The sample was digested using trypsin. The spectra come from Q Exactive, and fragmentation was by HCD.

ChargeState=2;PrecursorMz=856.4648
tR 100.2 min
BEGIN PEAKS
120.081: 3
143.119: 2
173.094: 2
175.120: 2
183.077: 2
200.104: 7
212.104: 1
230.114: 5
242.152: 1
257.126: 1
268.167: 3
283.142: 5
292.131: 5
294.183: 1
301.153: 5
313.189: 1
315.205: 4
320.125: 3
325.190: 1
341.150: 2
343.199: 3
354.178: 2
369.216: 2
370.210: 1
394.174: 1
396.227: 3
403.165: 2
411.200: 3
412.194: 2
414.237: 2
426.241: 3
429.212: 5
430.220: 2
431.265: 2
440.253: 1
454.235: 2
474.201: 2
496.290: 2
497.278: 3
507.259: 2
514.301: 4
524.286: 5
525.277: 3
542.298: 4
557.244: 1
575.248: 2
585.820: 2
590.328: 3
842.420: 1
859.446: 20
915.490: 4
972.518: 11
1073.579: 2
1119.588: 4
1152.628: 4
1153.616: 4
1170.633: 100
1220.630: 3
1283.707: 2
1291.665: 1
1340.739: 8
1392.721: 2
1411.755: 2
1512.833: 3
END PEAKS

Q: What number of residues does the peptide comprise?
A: It contains 17 residues.

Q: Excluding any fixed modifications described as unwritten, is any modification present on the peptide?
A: The answer is no.

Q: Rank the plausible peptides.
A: AQTAGIPTLPWSGSGLR, 0.99

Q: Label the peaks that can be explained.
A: 173.09 = int TA; 175.12 = y1; 183.08 = b2-NH3; 200.10 = b2; 212.10 = int QT-H2O; 230.11 = int QT; 242.15 = int AGI; 268.17 = int GIP; 283.14 = b3-H2O; 301.15 = b3; 343.20 = int TAGI; 354.18 = b4-H2O; 369.22 = int GIPT; 411.20 = b5-H2O; 429.21 = b5; 514.30 = a6; 524.29 = b6-H2O; 542.30 = b6; 585.82 = y11²⁺; 842.42 = y8-NH3; 859.45 = y8; 1073.58 = y10; 1119.59 = b11-NH3; 1152.63 = y11-H2O; 1153.62 = y11-NH3; 1170.63 = y11; 1283.71 = y12; 1340.74 = y13; 1512.83 = y15

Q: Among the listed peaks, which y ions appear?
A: y1, y8, y10, y11, y12, y13 and y15.

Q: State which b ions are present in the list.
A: b2, b3, b5 and b6.